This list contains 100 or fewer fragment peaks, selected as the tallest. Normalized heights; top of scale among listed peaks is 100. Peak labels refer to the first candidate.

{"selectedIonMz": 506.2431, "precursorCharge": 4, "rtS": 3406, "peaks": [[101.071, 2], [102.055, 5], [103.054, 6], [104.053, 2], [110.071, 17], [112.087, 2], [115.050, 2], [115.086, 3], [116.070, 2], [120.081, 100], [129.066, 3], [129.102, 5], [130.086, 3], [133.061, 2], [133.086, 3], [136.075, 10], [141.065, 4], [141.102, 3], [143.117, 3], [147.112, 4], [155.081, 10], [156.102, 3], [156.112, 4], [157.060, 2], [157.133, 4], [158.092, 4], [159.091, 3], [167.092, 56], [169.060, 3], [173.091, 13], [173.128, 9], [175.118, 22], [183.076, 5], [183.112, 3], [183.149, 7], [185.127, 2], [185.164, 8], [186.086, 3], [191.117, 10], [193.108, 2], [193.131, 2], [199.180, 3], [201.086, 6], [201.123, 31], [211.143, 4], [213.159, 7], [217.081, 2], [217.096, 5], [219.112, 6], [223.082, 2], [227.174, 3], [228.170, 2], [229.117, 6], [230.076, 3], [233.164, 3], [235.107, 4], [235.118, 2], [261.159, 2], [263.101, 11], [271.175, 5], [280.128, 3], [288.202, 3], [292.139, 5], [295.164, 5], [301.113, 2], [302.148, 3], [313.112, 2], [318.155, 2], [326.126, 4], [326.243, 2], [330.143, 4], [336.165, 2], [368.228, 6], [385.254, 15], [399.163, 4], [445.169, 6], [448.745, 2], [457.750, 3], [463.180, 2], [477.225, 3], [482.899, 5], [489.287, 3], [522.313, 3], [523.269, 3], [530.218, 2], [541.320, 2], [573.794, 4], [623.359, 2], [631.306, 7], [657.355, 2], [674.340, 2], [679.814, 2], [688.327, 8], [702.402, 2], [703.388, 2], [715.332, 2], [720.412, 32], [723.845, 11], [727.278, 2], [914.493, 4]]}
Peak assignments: y1 +R (175.118), y2 +I (288.202), y3 +P (385.254), y3++ (193.131), y4 +H (522.313), y5 +T (623.359), y6 +P (720.412), y7 +H(cam) (914.493), y7++ (457.750), y8++ +M (523.269), y9++ +T (573.794), y10++ +D (631.306), y11++ +N (688.327), y12++ +A (723.845), y12+++ (482.899), b2 +EA (201.086), b4 +FD (463.180), y1-NH3 (158.092), y2-NH3 (271.175), y3-NH3 (368.228), y6-H2O (702.402), y6-NH3 (703.388), y7-H2O++ (448.745), y11-NH3++ (679.814), y12-NH3++ (715.332), b2-H2O (183.076), b3-H2O (330.143), b4-H2O (445.169), a1 (102.055), a2 (173.091), int(IA-CO) (157.133), int(PI-CO) (183.149), int(IA) (185.127), int(AN) (186.086), int(AF-CO) (191.117), int(DI-CO) (201.123), int(PI) (211.143), int(DT) (217.081), int(AF) (219.112), int(DI) (229.117), int(ND) (230.076), int(FD-CO) (235.107), int(HP) (235.118), int(FD) (263.101), int(H(cam)P) (292.139), int(AND) (301.113), int(PTH-H2O) (318.155), int(MH(cam)) (326.126), int(PTH) (336.165), imm. M (104.053), imm. H (110.071), imm. R-NH3 (112.087), imm. F (120.081)
Possible peptides:
#1 EAFDIANDTMH(cam)PTHPIR (0.90)
Mods: carbamidomethylation on H11
Theoretical neutral mass: 2020.9425 Da
Precursor error: +0.4 ppm
Share of listed intensity explained: 66%
Cleavages seen: 14 of 16
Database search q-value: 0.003

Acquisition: Species: Brugia malayi. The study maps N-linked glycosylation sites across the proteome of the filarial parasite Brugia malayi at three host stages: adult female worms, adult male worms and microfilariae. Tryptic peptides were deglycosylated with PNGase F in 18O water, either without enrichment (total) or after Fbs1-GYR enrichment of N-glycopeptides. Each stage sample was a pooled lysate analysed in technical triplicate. The sample: material: microfilariae; time: microfilariae; treatment: PNGase F deglycosylation in 18O water; extract: total tryptic peptides (no enrichment). For digestion, trypsin was used. For these measurements the instrument was Q Exactive and fragmentation was done by HCD.